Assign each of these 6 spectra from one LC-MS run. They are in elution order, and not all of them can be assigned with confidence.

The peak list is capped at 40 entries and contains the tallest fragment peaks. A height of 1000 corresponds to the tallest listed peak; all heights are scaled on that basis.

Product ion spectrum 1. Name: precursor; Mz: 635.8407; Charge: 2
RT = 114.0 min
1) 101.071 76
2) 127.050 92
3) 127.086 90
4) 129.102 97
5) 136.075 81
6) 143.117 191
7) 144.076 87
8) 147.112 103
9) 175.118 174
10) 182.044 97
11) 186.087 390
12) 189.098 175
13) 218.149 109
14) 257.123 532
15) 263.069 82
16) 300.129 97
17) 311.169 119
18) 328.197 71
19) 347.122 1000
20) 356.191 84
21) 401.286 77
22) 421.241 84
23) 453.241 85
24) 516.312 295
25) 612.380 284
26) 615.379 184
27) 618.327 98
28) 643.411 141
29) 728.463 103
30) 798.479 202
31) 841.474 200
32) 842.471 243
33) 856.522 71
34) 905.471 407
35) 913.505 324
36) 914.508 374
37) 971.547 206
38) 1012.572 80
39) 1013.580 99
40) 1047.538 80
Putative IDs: {"[+57.0215]-NQDQLVGQIAK": "75%", "something unlisted": "25%"}
Fragment annotation: {"101.071": "immonium Q", "129.102": "y1-18", "144.076": "a1", "147.112": "y1", "218.149": "y2", "300.129": "b2", "516.312": "y5", "615.379": "y6", "728.463": "y7", "856.522": "y8", "971.547": "y9"}

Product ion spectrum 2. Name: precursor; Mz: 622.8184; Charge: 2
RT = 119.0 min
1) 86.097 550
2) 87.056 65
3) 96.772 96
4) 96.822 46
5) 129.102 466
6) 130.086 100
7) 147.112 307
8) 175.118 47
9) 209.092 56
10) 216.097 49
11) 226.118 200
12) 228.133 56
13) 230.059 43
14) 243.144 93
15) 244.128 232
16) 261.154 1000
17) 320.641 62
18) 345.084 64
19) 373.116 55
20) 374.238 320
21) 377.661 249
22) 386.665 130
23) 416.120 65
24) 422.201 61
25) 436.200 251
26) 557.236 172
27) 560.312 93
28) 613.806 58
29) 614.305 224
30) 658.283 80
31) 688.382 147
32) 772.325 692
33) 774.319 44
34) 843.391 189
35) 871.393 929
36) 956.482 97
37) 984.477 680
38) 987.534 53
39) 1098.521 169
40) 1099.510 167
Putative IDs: {"M[+15.9949]QD[-18.0106]AITNVINK": "65%", "M[+15.9949]QDAIT[-18.0106]NVINK": "5%", "something unlisted": "30%"}
Fragment annotation for the leading candidate: {"86.097": "immonium L/I", "87.056": "immonium N", "129.102": "y1-18", "130.086": "y1-17", "147.112": "y1", "216.097": "int(TN)", "228.133": "int(IN)", "243.144": "y2-18", "244.128": "y2-17", "261.154": "y2", "373.116": "b3", "374.238": "y3", "557.236": "b5", "613.806": "parent-18^2+", "614.305": "parent-17^2+", "658.283": "b6", "772.325": "b7", "871.393": "b8", "956.482": "a9", "984.477": "b9", "1098.521": "b10"}

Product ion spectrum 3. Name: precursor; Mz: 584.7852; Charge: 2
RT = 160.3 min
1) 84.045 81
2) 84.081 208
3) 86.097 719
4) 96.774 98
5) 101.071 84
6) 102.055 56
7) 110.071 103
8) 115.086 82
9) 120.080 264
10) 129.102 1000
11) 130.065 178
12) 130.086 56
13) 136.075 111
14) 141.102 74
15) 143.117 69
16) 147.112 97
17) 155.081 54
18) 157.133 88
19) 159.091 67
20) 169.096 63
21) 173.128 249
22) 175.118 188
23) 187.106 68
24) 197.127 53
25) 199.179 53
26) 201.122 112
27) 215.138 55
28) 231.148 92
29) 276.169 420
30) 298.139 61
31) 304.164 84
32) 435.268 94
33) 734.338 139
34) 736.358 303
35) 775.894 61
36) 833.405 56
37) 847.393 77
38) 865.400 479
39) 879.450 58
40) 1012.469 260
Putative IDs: {"[+57.0215]-VFEGEDFLR": "80%", "something unlisted": "20%"}
Fragment annotation: {"84.045": "immonium E-18", "86.097": "immonium L/I", "102.055": "immonium E", "120.080": "immonium F", "129.102": "a1", "175.118": "y1", "276.169": "a2", "304.164": "b2", "435.268": "y3", "736.358": "y6", "847.393": "y7-18", "865.400": "y7", "1012.469": "y8"}

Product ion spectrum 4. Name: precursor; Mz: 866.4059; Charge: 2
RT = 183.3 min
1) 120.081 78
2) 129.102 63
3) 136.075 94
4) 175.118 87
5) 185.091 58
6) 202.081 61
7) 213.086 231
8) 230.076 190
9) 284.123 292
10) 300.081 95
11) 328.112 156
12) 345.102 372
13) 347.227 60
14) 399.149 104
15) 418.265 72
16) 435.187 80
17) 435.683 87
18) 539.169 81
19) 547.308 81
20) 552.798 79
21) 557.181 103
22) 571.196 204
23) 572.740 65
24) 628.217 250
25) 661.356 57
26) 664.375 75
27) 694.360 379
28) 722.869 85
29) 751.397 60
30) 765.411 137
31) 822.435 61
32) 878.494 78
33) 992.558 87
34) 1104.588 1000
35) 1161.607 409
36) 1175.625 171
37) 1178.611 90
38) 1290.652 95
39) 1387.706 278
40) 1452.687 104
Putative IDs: {"[+57.0215]-GDDPDAPELAFEASLK": "65%", "GD[+57.0215]DPDAPELAFEASLK": "10%", "something unlisted": "25%"}
Fragment annotation for the leading candidate: {"120.081": "immonium F", "129.102": "y1-18", "185.091": "int(DP-28)", "202.081": "a2", "213.086": "int(DP)", "230.076": "b2", "284.123": "int(PDA)", "328.112": "int(DDP)", "345.102": "b3", "347.227": "y3", "399.149": "int(DPDA)", "418.265": "y4", "435.187": "int(FEAS)", "539.169": "b5-18", "547.308": "y5", "552.798": "y10^2+", "557.181": "b5", "628.217": "b6", "694.360": "y13^2+", "765.411": "y7", "878.494": "y8", "1104.588": "y10", "1175.625": "y11", "1290.652": "y12", "1387.706": "y13"}

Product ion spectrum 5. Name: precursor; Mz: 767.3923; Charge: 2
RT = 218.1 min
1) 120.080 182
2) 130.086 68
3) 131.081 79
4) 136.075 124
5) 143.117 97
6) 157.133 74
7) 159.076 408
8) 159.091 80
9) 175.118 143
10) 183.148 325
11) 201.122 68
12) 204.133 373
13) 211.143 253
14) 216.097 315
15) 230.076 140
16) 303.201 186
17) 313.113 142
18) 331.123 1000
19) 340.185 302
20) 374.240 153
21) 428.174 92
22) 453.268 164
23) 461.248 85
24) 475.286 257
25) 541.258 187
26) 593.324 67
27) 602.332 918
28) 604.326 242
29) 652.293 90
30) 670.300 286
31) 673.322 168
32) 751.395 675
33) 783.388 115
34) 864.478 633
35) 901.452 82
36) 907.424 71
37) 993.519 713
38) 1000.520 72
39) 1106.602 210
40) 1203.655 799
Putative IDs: none found

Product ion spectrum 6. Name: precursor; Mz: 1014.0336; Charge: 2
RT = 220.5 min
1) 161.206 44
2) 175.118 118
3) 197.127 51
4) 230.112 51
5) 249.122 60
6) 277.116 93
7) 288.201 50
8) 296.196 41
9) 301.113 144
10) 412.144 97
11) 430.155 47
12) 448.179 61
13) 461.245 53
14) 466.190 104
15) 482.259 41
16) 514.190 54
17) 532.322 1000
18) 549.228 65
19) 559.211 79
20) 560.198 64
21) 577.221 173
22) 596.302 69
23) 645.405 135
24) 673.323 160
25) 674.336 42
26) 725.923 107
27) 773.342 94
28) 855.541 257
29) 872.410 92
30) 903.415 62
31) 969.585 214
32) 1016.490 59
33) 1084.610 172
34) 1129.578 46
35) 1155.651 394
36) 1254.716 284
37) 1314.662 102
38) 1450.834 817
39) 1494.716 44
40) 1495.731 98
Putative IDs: {"FEN[+0.9840]GQPVVADNPIIPFIR": "70%", "FENGQ[+0.9840]PVVADNPIIPFIR": "25%"}
Fragment annotation for the leading candidate: {"175.118": "y1", "197.127": "int(PV)", "249.122": "a2", "277.116": "b2", "288.201": "y2", "296.196": "int(PVV)", "301.113": "int(N[+0.9840]GQ)", "430.155": "int(EN[+0.9840]GQ)", "482.259": "int(PVVAD)", "532.322": "y4", "549.228": "a5", "559.211": "b5-18", "560.198": "b5-17", "577.221": "b5", "596.302": "int(PVVADN)", "645.405": "y5", "725.923": "y13^2+", "773.342": "b7", "855.541": "y7", "872.410": "b8", "969.585": "y8", "1084.610": "y9", "1155.651": "y10", "1254.716": "y11", "1450.834": "y13", "1495.731": "b14"}

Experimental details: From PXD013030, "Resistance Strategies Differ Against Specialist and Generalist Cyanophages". Sample details: organism: Synechococcus; treatment: cyanophage infection. The digest was prepared with trypsin. Acquisition details: instrument Q Exactive, fragmentation HCD.